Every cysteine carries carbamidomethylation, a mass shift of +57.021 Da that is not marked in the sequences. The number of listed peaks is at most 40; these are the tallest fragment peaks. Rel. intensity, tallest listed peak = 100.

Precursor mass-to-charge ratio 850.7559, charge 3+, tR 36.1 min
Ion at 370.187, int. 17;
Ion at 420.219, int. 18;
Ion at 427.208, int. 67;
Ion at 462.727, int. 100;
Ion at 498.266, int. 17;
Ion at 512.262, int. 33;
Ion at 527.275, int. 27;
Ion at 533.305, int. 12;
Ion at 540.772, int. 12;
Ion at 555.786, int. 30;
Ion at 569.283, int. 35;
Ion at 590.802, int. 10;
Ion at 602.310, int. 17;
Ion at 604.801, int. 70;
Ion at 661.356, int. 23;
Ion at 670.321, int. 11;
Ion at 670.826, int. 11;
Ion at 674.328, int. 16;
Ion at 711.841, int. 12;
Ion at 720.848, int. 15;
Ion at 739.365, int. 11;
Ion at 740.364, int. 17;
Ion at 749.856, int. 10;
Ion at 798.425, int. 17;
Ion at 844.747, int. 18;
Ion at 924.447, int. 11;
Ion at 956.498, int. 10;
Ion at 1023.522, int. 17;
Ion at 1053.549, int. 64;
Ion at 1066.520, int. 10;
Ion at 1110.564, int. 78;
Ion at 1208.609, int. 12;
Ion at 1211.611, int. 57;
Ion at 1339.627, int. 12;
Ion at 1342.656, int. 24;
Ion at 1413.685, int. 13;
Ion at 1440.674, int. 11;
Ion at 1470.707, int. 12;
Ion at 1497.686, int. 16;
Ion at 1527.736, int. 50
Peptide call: RNISMHNAVGGAMTGPGTHQLSSAR [very strong]
Mods: none | Chemical formula: C103H172N38O34S2 | Monoisotopic mass: 2549.2340 Da | Mass error: +4.7 ppm | Backbone bonds with an ion: 16 of 24 | Protein match: Cyclic AMP-responsive element-binding protein 5 (CREB5, Q02930) | Location: 97-121 | Species: Homo sapiens | Observed mass: 2549.246 Da
Ions assigned: 420.22 (y4) | 533.31 (y5) | 661.36 (y6) | 798.43 (y7) | 956.50 (y9) | 1053.55 (y10) | 527.28 (y10²⁺) | 1110.56 (y11) | 555.79 (y11²⁺) | 1211.61 (y12) | 1342.66 (y13) | 1413.69 (y14) | 1470.71 (y15) | 1527.74 (y16) | 602.31 (b5) | 739.37 (b6) | 370.19 (b6²⁺) | 427.21 (b7²⁺) | 924.45 (b8) | 462.73 (b8²⁺) | 1023.52 (b9) | 512.26 (b9²⁺) | 540.77 (b10²⁺) | 569.28 (b11²⁺) | 1208.61 (b12) | 604.80 (b12²⁺) | 1339.63 (b13) | 670.32 (b13²⁺) | 1440.67 (b14) | 720.85 (b14²⁺) | 1497.69 (b15) | 711.84 (b14-H2O²⁺) | 844.75 (precursor-H2O³⁺) | 670.83 (b13²⁺ M+1)

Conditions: The sample analysed here came from Homo sapiens. Sample details: strain: U2OS; treatment: hydroxyurea; time: 2 h; extract: His10-SUMO-2 conjugate purification (denaturing). The protease used was trypsin. The fragments were produced by HCD.